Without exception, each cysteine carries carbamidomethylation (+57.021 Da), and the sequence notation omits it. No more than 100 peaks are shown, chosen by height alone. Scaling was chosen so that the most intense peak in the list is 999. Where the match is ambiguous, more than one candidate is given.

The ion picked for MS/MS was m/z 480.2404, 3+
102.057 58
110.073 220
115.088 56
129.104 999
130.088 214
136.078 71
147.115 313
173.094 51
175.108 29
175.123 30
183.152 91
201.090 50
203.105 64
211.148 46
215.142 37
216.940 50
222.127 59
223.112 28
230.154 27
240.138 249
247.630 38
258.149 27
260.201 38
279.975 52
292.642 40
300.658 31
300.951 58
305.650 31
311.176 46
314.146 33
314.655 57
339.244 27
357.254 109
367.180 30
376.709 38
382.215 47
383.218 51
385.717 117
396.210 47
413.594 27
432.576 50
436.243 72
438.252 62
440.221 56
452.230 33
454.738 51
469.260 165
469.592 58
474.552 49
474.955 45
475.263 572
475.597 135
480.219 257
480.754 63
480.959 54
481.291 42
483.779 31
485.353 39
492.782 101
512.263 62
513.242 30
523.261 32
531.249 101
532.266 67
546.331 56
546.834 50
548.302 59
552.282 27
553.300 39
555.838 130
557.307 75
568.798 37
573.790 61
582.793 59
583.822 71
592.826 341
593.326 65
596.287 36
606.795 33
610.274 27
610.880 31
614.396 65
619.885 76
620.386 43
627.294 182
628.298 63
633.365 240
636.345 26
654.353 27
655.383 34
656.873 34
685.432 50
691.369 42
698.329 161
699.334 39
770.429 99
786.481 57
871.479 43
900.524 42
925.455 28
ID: DGKETPLAN(+0.98)EHAR - 65%
Peak labels:
175.123  y(1) +R
383.218  y(3) +HA
512.263  y(4) +E
627.294  y(5) +N(+0.98)
314.146  y(5)^2+
698.329  y(6) +A
454.738  y(8)^2+ +PL
531.249  b(5)
314.655  b(6)^2+ +P
247.630  y(4)-H2O^2+
610.274  y(5)-NH3
513.242  b(5)-H2O
305.650  b(6)-H2O^2+
102.057  E immonium
110.073  H immonium
628.298  y(5) M+1
699.334  y(6) M+1

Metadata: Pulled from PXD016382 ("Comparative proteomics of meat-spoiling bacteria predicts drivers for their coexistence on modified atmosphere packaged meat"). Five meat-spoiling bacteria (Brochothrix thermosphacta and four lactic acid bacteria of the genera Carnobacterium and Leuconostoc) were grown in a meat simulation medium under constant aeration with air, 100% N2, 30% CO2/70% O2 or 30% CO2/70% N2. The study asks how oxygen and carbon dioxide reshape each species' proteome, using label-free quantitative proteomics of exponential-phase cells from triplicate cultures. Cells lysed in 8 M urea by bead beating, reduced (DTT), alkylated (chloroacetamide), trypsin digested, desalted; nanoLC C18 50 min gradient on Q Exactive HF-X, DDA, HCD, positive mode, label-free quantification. Sample conditions: material: bacterial cells; medium: meat simulation medium; time: exponential growth phase. Digested with trypsin. Which instrument and fragmentation? Q Exactive HF-X and HCD.